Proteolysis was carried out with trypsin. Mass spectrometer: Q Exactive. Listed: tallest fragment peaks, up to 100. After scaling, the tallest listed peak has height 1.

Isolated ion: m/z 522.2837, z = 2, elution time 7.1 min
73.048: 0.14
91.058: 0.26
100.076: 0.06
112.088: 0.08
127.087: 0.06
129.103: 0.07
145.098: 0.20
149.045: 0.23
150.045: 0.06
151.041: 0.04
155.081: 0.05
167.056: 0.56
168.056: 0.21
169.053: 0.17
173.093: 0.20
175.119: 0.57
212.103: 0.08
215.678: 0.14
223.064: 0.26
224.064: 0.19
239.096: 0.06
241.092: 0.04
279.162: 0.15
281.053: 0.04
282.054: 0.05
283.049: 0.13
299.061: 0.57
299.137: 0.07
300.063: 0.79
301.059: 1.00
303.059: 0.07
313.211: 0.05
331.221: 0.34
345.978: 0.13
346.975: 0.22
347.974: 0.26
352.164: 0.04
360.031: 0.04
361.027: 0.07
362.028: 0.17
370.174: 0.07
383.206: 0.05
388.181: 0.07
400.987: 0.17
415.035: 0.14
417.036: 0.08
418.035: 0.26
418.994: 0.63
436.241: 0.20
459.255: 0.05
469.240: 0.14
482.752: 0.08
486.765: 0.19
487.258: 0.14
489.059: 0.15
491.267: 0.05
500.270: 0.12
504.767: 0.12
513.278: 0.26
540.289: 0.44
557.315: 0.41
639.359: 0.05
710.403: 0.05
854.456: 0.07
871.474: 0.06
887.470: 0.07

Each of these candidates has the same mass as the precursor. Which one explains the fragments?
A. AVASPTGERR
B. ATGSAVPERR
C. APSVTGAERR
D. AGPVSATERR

Result: B, ATGSAVPERR. Matched b and y ions per candidate: 3 for A, 9 for B, 3 for C and 3 for D.

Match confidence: very strong
Peak labels:
175.119,y1+
331.221,y2+
557.315,y4+
871.474,y8+
436.241,y8++
486.765,y9++
173.093,b2+
388.181,b5+
487.258,b6+
313.211,y2-H2O+
540.289,y4-NH3+
639.359,y5-NH3+
710.403,y6-NH3+
854.456,y8-NH3+
155.081,b2-H2O+
212.103,b3-H2O+
299.137,b4-H2O+
370.174,b5-H2O+
469.240,b6-H2O+
145.098,a2+
459.255,a6+
513.278,p-H2O++
383.206,int(PER)
112.088,imm. R-NH3